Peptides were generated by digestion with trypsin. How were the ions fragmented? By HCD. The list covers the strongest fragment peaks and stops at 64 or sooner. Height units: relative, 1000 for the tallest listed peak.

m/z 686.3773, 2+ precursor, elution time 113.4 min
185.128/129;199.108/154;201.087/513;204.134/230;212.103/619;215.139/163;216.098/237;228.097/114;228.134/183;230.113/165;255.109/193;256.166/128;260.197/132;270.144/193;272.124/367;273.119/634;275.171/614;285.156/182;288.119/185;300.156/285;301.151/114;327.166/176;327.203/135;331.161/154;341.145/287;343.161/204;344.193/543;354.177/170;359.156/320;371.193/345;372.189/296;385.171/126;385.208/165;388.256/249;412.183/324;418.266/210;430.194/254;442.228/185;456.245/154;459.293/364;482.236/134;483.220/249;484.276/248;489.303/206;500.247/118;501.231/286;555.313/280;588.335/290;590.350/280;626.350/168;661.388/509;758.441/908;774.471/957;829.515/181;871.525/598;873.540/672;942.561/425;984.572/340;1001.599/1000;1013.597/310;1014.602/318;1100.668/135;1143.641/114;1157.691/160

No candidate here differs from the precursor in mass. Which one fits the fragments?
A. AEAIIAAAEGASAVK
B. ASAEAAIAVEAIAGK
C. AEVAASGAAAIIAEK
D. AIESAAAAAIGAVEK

Choice B (ASAEAAIAVEAIAGK). Series b and y, matched ions: 3 for A, 13 for B, 4 for C and 2 for D.

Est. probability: 0.99
Ions assigned: y2 at 204.134, b3-H2O at 212.103, b3 at 230.113, int AAI at 256.166, int AEA at 272.124, y3 at 275.171, int SAE at 288.119, int AVE at 300.156, int AAIA at 327.203, a4 at 331.161, b4-H2O at 341.145, int AEAA at 343.161, b4 at 359.156, int AVEA at 371.193, int EAAI at 385.208, y4 at 388.256, b5-H2O at 412.183, b5 at 430.194, y5 at 459.293, b6-H2O at 483.220, b6 at 501.231, y6 at 588.335, y8 at 758.441, y9 at 871.525, y10 at 942.561, y11 at 1013.597, y11 isotope at 1014.602
Likely also present: SGAGVQVLATASALK [z=2] - b3 at 216.098, y2 at 260.197, b4 at 273.119, b5 at 372.189, y4 at 418.266, y5 at 489.303, b6 at 500.247, y6 at 590.350, y7 at 661.388, y8 at 774.471, y9 at 873.540, y10 at 1001.599, y11 at 1100.668, y12 at 1157.691